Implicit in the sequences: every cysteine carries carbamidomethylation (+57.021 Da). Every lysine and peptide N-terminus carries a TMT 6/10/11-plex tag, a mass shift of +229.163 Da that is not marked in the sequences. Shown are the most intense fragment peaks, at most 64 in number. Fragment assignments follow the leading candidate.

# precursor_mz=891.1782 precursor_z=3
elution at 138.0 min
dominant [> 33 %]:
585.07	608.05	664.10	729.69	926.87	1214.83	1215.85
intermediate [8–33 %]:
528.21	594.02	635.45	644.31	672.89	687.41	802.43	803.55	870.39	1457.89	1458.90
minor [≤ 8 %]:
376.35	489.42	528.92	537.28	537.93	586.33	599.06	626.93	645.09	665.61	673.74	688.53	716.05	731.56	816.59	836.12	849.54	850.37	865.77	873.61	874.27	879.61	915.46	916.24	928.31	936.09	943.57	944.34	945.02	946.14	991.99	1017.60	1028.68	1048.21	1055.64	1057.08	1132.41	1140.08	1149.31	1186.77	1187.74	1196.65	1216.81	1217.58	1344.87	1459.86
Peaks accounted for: [(376.35, "y1"), (489.42, "y2"), (687.41, "y4"), (802.43, "y5"), (915.46, "y6"), (1214.83, "y9"), (608.05, "y9 2+"), (943.57, "y16 2+"), (586.33, "b4"), (1186.77, "b10"), (594.02, "b10 2+"), (644.31, "b11 2+"), (1344.87, "b12"), (672.89, "b12 2+"), (1457.89, "b13"), (729.69, "b13 2+"), (1196.65, "y9-H2O"), (1055.64, "b9-H2O"), (635.45, "b11-H2O 2+"), (664.10, "b12-H2O 2+"), (926.87, "b17-H2O 2+"), (870.39, "b16-H2O 2+ or b16-NH3 2+"), (688.53, "y4 13C"), (803.55, "y5 13C"), (1215.85, "y9 13C"), (1458.90, "b13 13C")]
Sequences that fit:
#1 GVTVAEADTITGIPTTIDPTIK [99%]
Precursor error: +1.1 ppm | Share of listed intensity explained: 77% | Backbone bonds with an ion: 11 of 21 | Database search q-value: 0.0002 | Protein match: Phospholipase D (PAPYR_7269, A0ABQ8UET4) | Residues: 941-962 | Residues the ladder does not order: G1-V4, A5-E6, A7-I10, P14-T16, P19-T20

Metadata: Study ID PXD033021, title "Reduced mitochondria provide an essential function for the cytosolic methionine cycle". Species sampled: Paratrimastix pyriformis. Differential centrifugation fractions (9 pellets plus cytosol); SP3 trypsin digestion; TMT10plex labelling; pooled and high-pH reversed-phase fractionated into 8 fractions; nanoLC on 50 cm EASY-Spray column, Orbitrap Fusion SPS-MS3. Sample conditions: material: cells; tmt channels: differential centrifugation subcellular fractions (LOPIT). Cleaved with trypsin. Peptides were fragmented with CID and the spectra were recorded on Orbitrap Fusion. Fragment tolerance: 0.5 m/z.